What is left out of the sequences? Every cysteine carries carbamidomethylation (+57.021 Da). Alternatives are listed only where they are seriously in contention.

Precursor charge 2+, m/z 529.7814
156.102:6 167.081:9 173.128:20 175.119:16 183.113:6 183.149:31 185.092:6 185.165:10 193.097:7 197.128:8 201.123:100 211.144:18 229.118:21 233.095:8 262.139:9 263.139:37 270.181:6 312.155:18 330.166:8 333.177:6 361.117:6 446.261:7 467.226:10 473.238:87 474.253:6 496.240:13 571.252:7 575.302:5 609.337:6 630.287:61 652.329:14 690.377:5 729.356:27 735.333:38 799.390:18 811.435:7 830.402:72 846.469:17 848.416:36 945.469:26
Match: LPLCEALDK (prob. 0.99)
Mods: only the fixed ones
Formula: C46H79N11O15S
Theoretical neutral mass: 1057.5478 Da
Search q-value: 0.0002
Source protein: Pyruvate carboxylase c-terminal domain (pycA, O67484)
Cleavage: one end was not made by the enzyme
Ion assignments: [(262.139, "y2"), (446.261, "y4"), (575.302, "y5"), (735.333, "y6"), (848.416, "y7"), (945.469, "y8"), (473.238, "y8 2+"), (211.144, "b2"), (830.402, "y7-H2O"), (183.149, "a2"), (201.123, "LD-CO internal"), (229.118, "LD internal"), (361.117, "CEA internal"), (571.252, "PLCEA internal")]

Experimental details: Species of origin: Aquifex aeolicus. Recorded for this sample: strain: VF5; material: cells; medium: SME mineral medium with thiosulfate under H2/CO2; time: late exponential phase; extract: total protein extract (5% SDS), S-Trap digestion. The protein sample was treated with trypsin for digestion. These are HCD spectra acquired on Q Exactive.